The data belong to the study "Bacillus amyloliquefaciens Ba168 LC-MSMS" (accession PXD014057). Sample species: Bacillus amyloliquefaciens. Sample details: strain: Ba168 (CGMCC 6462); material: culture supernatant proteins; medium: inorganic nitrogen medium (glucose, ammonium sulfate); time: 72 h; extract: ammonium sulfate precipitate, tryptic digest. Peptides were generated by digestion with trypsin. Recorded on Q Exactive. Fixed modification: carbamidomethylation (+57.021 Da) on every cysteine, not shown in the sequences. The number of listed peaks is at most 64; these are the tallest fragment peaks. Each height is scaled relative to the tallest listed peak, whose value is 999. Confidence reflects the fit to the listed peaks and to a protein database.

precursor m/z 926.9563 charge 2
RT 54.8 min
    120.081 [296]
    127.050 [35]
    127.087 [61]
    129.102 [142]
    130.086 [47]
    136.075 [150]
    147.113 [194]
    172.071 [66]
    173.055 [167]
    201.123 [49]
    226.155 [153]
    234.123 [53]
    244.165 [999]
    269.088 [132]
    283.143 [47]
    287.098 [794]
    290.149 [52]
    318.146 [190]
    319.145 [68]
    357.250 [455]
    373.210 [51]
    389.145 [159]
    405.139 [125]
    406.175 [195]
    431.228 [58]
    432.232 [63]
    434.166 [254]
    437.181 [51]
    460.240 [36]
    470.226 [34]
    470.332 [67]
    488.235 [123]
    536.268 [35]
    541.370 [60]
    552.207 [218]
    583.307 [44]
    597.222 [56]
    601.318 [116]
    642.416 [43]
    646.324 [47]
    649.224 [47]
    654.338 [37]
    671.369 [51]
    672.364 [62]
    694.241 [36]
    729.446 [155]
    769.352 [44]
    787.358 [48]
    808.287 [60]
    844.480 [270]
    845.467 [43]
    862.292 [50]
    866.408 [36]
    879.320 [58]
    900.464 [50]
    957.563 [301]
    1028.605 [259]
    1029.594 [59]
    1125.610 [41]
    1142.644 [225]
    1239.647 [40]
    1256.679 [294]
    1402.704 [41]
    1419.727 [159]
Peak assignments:
ion	m/z
immonium F	120.081
y1-H2O	129.102
y1-NH3	130.086
immonium Y	136.075
y1	147.113
int GN	172.071
b2	173.055
y2-H2O	226.155
y2	244.165
b3-H2O	269.088
b3	287.098
y3	357.250
int STAI	373.210
b4	434.166
y4	470.332
y5	541.370
b5	597.222
y6	642.416
b6-NH3	694.241
y7	729.446
b7-NH3	808.287
y8	844.480
b8-NH3	879.320
y9	957.563
y10	1028.605
y11-NH3	1125.610
y11	1142.644
y12-NH3	1239.647
y12	1256.679
y13-NH3	1402.704
y13	1419.727
Suggested sequence: DGNFYNNALDSTAILPK
How sure: confident, 99%
Chemical formula: C82H125N21O28; Theoretical neutral mass: 1851.9003 Da; Error: -1.2 ppm; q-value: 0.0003; Order not shown by the fragments: D1-G2